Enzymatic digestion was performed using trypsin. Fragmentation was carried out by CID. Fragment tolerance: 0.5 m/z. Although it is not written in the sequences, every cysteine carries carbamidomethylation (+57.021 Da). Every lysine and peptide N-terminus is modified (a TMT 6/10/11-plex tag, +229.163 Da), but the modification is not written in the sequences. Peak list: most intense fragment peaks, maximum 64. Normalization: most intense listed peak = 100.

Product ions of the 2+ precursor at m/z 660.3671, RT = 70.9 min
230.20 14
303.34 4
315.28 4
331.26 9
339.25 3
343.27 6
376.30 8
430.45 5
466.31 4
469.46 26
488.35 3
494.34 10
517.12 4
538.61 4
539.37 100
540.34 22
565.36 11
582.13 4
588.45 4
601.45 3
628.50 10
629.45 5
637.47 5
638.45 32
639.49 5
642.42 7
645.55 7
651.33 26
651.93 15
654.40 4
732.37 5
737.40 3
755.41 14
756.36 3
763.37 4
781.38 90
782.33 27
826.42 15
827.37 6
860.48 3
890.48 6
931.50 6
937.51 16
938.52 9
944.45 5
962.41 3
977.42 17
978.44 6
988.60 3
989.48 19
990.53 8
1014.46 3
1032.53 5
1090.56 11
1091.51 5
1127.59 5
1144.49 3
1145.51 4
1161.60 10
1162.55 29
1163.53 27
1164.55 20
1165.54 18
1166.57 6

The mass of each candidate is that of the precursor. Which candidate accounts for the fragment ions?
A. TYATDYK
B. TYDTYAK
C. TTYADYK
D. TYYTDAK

A, sequence TYATDYK. Matched b and y fragment ions: 11 for A, 6 for B, 7 for C and 6 for D.

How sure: confident
Ion assignments:
y1	376.30
y2	539.37
y3	654.40
y4	755.41
y5	826.42
y6	989.48
b1	331.26
b2	494.34
b3	565.36
b5	781.38
b6	944.45
y4-H2O	737.40
b5-H2O	763.37
a1	303.34
a2	466.31
precursor-H2O²⁺	651.33
y2 M+1	540.34
y4 M+1	756.36
b5 M+1	782.33
y5 M+1	827.37
y6 M+1	990.53